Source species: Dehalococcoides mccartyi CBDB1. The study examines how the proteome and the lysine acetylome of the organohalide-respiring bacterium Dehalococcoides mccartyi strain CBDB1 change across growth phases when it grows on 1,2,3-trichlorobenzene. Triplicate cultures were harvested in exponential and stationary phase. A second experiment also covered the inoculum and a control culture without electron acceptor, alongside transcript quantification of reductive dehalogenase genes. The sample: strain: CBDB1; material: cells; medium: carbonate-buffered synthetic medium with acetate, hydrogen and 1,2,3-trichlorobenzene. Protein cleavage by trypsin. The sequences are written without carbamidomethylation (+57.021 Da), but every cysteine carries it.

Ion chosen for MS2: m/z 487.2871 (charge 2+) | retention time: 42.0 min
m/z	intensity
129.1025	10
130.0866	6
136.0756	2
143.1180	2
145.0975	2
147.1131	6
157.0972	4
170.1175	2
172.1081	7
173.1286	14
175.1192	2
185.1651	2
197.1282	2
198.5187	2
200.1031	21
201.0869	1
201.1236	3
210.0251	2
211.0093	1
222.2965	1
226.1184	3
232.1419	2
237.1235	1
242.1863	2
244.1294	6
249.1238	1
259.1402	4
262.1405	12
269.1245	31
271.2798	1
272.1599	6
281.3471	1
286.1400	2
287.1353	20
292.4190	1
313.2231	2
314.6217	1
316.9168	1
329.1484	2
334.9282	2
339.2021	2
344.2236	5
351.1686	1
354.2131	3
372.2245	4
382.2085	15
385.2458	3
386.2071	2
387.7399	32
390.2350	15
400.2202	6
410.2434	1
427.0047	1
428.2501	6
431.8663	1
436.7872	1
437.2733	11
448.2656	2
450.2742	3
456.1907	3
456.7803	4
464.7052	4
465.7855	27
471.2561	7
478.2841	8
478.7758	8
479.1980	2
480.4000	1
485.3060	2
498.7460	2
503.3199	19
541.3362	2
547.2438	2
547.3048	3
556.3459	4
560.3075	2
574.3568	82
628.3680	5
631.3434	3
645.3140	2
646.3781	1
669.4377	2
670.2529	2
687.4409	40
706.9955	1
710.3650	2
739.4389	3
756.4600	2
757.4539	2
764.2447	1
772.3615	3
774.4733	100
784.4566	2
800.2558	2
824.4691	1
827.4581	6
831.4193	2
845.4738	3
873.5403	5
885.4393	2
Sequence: QASILAKDK
Est. probability: 50%
Also possible: QASIALKDK (45%)
The peaks leave doubt about the order of one residue pair.
Precursor neutral mass: 972.560 Da
Assigned peaks (top candidate):
| m/z | ion |
|---|---|
| 129.10 | y1-H2O |
| 130.09 | y1-NH3 |
| 147.11 | y1 |
| 172.11 | a2 |
| 173.13 | SI-CO internal |
| 200.10 | b2 |
| 201.12 | SI internal |
| 244.13 | y2-H2O |
| 259.14 | a3 |
| 262.14 | y2 |
| 269.12 | b3-H2O |
| 272.16 | ASI internal |
| 287.14 | b3 |
| 313.22 | LAK internal |
| 344.22 | y6++ |
| 372.22 | y3-H2O |
| 382.21 | b4-H2O |
| 385.25 | ASIL internal |
| 387.74 | y7++ |
| 390.24 | y3 |
| 400.22 | b4 |
| 428.25 | LAKD internal |
| 478.28 | precursor-H2O++ |
| 478.78 | precursor-NH3++ |
| 556.35 | y5-H2O |
| 574.36 | y5 |
| 687.44 | y6 |
| 756.46 | y7-H2O |
| 774.47 | y7 |
| 827.46 | b8 |